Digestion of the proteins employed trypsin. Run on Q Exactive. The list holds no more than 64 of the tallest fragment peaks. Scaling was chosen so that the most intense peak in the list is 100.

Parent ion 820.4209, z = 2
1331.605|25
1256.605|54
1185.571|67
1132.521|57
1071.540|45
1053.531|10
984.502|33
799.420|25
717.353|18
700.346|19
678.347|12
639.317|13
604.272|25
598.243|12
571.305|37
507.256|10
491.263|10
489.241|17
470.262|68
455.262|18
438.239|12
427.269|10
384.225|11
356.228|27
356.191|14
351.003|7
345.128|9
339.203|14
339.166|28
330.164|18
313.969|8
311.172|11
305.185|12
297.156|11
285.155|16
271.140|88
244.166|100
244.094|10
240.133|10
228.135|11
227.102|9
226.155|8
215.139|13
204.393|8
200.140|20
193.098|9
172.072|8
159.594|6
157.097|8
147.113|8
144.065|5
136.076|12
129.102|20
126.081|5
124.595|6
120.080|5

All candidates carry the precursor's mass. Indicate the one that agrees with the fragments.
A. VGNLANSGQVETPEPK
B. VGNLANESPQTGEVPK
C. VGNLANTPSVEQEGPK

Option A. Count of matched b and y ions: 14 for A, 9 for B and 9 for C.

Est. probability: 99%
Fragment assignments: y1 +K (147.113); y2 +P (244.166); y4 +PE (470.262); y5 +T (571.305); y6 +E (700.346); y7 +V (799.420); y9 +GQ (984.502); y10 +S (1071.540); y11 +N (1185.571); y12 +A (1256.605); b2 +VG (157.097); b3 +N (271.140); b4 +L (384.225); b5 +A (455.262); y2-H2O (226.155); y10-H2O (1053.531); b5-NH3 (438.239); b7-NH3 (639.317); a2 (129.102); a4 (356.228); a5 (427.269); GN internal (172.072); NL-CO internal (200.140); PE internal (227.102); NL internal (228.135); GNL internal (285.155); VET internal (330.164); GNLA internal (356.191)